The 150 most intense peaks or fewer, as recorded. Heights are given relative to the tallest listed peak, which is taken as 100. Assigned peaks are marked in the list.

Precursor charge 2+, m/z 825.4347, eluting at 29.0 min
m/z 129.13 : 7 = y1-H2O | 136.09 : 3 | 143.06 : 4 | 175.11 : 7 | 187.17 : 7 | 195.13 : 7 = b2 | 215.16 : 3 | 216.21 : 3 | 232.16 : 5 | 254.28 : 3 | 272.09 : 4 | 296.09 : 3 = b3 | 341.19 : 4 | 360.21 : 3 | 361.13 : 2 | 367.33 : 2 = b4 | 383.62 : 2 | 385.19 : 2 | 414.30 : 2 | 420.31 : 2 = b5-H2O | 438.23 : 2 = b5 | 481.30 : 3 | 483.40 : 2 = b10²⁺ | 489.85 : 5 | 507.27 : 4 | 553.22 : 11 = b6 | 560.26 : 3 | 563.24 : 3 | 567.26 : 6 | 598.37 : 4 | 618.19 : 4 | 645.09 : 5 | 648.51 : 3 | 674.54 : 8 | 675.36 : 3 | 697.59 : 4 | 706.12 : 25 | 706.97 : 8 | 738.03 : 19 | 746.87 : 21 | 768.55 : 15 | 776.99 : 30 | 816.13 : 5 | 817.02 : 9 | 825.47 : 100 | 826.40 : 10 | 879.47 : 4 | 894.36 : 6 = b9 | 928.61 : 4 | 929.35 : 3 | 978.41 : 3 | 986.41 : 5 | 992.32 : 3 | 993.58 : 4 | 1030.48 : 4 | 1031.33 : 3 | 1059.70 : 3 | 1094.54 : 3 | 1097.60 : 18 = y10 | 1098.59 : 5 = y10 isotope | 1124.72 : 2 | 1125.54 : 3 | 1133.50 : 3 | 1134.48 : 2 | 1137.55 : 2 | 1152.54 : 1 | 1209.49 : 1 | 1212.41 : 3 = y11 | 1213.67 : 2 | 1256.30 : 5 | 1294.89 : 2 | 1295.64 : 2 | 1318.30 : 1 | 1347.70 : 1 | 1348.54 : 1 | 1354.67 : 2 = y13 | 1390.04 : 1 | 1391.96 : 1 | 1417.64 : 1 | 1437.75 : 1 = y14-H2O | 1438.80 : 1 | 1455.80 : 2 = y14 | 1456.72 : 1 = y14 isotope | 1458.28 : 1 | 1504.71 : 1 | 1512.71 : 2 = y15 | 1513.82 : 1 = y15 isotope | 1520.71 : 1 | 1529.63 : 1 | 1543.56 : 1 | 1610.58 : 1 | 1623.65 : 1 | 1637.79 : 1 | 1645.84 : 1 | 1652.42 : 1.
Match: HGTAADPEDAVRVALK - very strong, 99%
Modifications: none; Chemical formula: C70H116N22O24; Calculated mass: 1648.8533 Da; Matched intensity: 15%; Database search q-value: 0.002; Neutral mass: 1648.855 Da; Residues the ladder does not order: P7-D9, V11-K16

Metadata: Cleavage enzyme: trypsin. MS2 spectra: HCD, acquired on Orbitrap Fusion. Fragment tolerance: 0.5 m/z.